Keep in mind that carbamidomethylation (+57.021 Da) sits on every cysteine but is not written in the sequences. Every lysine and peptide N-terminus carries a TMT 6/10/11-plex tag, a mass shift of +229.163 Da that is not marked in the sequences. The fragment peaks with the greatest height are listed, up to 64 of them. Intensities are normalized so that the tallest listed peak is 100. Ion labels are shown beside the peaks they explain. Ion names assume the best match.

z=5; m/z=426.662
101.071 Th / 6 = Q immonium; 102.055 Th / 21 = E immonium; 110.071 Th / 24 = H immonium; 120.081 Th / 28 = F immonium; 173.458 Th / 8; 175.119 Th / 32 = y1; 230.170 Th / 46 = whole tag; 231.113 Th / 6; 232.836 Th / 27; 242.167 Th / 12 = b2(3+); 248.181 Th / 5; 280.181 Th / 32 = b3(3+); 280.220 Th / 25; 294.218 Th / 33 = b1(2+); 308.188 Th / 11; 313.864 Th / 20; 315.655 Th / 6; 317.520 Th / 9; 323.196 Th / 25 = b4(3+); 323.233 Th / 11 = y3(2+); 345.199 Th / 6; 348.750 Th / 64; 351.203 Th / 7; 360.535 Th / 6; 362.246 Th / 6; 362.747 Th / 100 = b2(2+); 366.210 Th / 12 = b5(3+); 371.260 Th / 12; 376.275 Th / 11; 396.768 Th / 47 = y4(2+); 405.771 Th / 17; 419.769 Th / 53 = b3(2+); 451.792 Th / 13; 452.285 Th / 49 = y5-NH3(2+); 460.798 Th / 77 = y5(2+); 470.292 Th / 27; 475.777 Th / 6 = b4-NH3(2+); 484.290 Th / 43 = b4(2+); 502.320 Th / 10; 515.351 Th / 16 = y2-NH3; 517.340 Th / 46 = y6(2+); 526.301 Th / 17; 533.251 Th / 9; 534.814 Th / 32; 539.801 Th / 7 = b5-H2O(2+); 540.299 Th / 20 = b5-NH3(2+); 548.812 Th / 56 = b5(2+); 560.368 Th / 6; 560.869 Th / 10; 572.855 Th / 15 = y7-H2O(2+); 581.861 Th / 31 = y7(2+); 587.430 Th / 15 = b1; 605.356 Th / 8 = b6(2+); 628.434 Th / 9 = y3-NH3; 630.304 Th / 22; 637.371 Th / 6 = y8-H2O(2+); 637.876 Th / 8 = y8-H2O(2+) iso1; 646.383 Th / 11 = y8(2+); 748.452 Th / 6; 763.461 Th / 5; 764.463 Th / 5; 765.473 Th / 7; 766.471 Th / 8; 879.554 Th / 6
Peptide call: KHNEEIQFLKR (0.99)
Mods: only the fixed ones; Formula: C88[13C]12H164N23[15N]3O24; Share of listed intensity explained: 68%; Backbone bonds with an ion: 9 of 10; Source protein: Axonemal dynein light intermediate polypeptide 1 (DNALI1, O14645); Protein positions: 231-241; Taxon: Homo sapiens; Order not fixed by the main ion series: L9-K10

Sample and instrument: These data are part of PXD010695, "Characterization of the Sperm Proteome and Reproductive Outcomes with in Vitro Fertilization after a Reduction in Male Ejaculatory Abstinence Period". The analysed material came from Homo sapiens. Experimental condition: material: sperm from semen; clinical group: normal. The protease used was trypsin. Fragmentation was carried out by HCD, with Orbitrap Fusion as the instrument.